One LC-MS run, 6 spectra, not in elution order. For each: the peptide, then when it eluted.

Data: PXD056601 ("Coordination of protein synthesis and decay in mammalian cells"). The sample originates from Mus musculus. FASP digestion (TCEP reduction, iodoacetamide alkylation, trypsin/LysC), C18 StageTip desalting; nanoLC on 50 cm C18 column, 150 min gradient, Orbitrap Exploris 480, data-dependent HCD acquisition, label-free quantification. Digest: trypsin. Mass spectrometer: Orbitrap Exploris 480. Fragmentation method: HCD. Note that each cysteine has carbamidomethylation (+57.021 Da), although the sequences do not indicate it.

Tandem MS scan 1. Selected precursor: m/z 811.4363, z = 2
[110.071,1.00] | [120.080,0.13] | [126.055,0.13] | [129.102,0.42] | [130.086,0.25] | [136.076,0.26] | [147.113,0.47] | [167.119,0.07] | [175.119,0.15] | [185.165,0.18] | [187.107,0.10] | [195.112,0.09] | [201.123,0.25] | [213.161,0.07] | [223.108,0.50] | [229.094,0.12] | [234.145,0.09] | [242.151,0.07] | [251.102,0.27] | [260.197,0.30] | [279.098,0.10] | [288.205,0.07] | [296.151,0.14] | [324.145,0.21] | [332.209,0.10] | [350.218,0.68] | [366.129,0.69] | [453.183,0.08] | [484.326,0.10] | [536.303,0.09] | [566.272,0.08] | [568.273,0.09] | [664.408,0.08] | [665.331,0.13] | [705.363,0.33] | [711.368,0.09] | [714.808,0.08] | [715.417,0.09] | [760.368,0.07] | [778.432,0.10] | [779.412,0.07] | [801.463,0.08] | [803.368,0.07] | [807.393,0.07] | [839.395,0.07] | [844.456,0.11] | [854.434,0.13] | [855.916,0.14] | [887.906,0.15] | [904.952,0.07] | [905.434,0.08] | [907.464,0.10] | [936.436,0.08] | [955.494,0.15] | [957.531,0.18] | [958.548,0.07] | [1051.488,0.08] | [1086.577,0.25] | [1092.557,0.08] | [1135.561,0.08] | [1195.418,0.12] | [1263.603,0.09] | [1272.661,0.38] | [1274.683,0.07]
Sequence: VIHWELENNQVLK (prob. 99%)
Marked peaks: [(110.071, "immonium H"), (350.218, "b3"), (147.113, "y1"), (129.102, "y1-H2O"), (1272.661, "y10"), (705.363, "y11^2"), (260.197, "y2"), (130.086, "y1-NH3"), (1086.577, "y9"), (324.145, "internal HW"), (185.165, "a2"), (957.531, "y8"), (296.151, "internal HW-CO"), (665.331, "b5"), (229.094, "internal NN"), (844.456, "y7"), (332.209, "b3-H2O"), (907.464, "b7"), (778.432, "b6"), (1263.603, "b10"), (536.303, "b4"), (568.273, "b9^2"), (715.417, "y6"), (566.272, "internal IHWE"), (1135.561, "b9"), (213.161, "b2")]
tR = 93.5 min

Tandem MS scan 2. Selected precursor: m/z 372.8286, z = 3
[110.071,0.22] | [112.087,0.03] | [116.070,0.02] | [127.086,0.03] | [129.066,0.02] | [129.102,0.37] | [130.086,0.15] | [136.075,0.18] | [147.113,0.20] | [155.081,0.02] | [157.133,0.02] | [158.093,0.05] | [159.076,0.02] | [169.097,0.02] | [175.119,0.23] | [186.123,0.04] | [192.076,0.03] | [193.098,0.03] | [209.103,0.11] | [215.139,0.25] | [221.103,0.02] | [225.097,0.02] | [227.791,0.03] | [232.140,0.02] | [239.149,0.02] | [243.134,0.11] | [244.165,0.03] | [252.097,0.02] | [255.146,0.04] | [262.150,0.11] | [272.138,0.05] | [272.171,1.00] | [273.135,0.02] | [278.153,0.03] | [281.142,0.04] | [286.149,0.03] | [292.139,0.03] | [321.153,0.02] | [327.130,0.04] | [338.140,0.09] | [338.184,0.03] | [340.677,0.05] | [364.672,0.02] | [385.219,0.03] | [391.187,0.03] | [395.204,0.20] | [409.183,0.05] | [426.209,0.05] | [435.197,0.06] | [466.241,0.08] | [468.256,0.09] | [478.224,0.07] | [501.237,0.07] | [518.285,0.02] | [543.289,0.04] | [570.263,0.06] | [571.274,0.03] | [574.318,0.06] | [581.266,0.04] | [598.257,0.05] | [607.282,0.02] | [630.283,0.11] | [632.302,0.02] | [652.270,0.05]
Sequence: GPHMSESESR (prob. 98%)
Marked peaks: [(175.119, "y1"), (110.071, "immonium H"), (262.150, "y2"), (478.224, "y4"), (158.093, "y1-NH3"), (292.139, "b3"), (112.087, "immonium R-NH3"), (127.086, "a2"), (155.081, "b2")]
Probable second peptide in the scan: AHEAQDAGYR, 3+, precursor 373.17. Ions: b2 209.103, y2 338.184, y3 395.204, b4 409.183, y4 466.241, y5 581.266, b6 652.270
tR = 31.7 min

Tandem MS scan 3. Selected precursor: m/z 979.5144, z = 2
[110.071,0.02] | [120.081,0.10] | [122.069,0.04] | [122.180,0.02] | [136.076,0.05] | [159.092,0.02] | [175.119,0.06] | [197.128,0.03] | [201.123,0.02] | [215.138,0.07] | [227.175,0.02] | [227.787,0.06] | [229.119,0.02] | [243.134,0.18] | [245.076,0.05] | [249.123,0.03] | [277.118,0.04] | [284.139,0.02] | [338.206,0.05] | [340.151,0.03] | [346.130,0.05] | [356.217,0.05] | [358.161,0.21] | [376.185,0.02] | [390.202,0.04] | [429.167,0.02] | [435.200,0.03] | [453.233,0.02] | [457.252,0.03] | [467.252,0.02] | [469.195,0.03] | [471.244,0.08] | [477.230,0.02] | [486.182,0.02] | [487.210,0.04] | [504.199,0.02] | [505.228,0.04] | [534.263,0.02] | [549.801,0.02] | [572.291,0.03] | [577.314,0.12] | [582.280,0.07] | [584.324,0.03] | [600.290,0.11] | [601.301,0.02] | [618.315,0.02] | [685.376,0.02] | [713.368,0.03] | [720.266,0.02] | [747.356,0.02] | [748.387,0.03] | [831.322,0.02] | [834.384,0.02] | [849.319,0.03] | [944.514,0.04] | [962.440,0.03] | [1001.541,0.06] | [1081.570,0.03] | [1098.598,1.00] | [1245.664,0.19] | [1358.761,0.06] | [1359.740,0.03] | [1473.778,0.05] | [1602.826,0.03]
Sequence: ELLEDLFPGPVTLVMER (prob. 99%)
Marked peaks: [(1098.598, "y10"), (358.161, "internal LED"), (1245.664, "y11"), (243.134, "b2"), (600.290, "b5"), (120.081, "immonium F"), (471.244, "internal LLED"), (582.280, "b5-H2O"), (215.138, "a2"), (175.119, "y1"), (1358.761, "y12"), (1001.541, "y9"), (338.206, "b3-H2O"), (356.217, "b3"), (245.076, "internal ED"), (1473.778, "y13"), (944.514, "y8"), (505.228, "internal EDLF"), (435.200, "y3"), (340.151, "internal LED-H2O"), (713.368, "b6"), (197.128, "internal PV"), (1081.570, "y10-NH3"), (1602.826, "y14"), (572.291, "a5"), (201.123, "internal VT"), (376.185, "internal DLF"), (534.263, "y4"), (685.376, "a6"), (227.175, "internal LL"), (229.119, "internal DL"), (467.252, "b4-H2O"), (549.801, "y10^2")]
tR = 134.0 min

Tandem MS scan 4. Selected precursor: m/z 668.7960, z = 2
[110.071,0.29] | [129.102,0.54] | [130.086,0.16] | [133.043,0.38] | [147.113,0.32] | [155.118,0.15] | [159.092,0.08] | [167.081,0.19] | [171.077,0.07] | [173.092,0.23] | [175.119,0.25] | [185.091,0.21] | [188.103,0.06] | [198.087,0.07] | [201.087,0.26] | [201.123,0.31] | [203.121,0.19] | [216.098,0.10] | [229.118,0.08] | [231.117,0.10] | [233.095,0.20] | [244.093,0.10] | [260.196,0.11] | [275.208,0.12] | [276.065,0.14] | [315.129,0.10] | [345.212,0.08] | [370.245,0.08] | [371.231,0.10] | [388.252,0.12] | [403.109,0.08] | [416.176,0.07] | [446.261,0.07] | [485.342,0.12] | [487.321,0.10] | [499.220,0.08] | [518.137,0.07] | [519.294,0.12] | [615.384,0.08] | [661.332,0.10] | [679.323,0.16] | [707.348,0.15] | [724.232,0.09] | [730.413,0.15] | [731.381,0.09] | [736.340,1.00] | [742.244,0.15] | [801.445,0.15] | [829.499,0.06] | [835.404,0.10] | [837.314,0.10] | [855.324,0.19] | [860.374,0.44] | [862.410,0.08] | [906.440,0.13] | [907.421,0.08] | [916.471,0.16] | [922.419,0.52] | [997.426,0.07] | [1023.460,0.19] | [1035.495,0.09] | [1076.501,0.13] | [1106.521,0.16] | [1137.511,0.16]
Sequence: EMCDADQVQLK (prob. 99%)
Marked peaks: [(129.102, "y1-H2O"), (133.043, "immonium C(cam)"), (147.113, "y1"), (233.095, "a2"), (916.471, "y8"), (130.086, "y1-NH3"), (801.445, "y7"), (730.413, "y6"), (1076.501, "y9"), (388.252, "y3"), (260.196, "y2"), (371.231, "y3-NH3"), (487.321, "y4"), (403.109, "b3-H2O"), (370.245, "y3-H2O"), (615.384, "y5"), (518.137, "b4-H2O")]
tR = 65.1 min

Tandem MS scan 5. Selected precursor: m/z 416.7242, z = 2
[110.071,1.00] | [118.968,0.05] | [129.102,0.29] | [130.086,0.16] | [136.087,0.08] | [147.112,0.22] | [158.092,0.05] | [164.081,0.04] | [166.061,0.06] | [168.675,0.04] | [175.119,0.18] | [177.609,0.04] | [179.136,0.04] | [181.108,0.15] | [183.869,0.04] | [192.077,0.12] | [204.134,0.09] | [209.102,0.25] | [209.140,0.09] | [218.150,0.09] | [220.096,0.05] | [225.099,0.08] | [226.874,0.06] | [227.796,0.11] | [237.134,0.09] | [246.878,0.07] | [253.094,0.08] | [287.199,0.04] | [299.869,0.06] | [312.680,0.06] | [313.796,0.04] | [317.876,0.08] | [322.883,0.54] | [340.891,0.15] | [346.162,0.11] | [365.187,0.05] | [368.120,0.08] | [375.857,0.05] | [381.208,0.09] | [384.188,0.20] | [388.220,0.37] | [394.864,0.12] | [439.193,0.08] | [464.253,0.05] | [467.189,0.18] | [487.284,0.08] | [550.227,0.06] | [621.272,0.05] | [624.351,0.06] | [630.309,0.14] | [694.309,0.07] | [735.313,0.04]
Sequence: AHHVPSGK (prob. 99%)
Marked peaks: [(110.071, "immonium H"), (388.220, "y4"), (129.102, "y1-H2O"), (209.102, "b2"), (147.112, "y1"), (130.086, "y1-NH3"), (181.108, "a2"), (346.162, "b3"), (209.140, "internal HV-CO"), (381.208, "y7^2"), (237.134, "internal HV"), (204.134, "y2"), (487.284, "y5"), (624.351, "y6"), (312.680, "y6^2")]
tR = 26.0 min

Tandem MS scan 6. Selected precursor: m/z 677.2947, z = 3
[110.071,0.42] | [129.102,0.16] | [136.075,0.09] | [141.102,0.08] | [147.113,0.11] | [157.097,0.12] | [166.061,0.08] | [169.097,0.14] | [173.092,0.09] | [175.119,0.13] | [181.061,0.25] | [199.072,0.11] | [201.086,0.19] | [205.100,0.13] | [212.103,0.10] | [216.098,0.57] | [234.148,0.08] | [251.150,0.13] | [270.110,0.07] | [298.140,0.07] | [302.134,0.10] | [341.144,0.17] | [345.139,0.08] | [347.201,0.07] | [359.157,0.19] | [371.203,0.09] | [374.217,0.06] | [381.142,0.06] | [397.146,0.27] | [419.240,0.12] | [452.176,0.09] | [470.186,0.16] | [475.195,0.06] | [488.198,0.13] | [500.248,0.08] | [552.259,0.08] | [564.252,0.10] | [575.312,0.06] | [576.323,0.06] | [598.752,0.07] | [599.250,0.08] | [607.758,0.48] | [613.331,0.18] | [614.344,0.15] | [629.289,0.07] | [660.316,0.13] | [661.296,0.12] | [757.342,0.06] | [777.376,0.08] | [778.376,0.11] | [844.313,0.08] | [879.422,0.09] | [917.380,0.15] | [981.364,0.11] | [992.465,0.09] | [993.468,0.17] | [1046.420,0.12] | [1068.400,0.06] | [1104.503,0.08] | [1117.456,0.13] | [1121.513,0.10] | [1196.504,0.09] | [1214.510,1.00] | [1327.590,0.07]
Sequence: SQEGTAEIPAECQEEHSK (prob. 99%)
Marked peaks: [(1214.510, "y10"), (216.098, "b2"), (607.758, "y10^2"), (110.071, "immonium H"), (359.157, "internal EGTA"), (201.086, "internal AE"), (129.102, "y1-H2O"), (917.380, "y7"), (169.097, "internal PA"), (1117.456, "y9"), (1046.420, "y8"), (199.072, "b2-NH3"), (147.113, "y1"), (302.134, "internal TAE"), (1196.504, "y10-H2O"), (173.092, "internal TA"), (371.203, "y3"), (234.148, "y2"), (141.102, "internal PA-CO"), (599.250, "y10-NH3^2"), (345.139, "b3"), (500.248, "y4"), (598.752, "y10-H2O^2"), (629.289, "y5"), (1327.590, "y11"), (298.140, "internal PAE"), (757.342, "y6")]
Probable second peptide in the scan: TMQNTSDLDTAR, 2+, precursor 676.81. Ions: y1 175.119, y3 347.201, b4 475.195, y5 575.312, y7 777.376, y9 992.465
tR = 52.4 min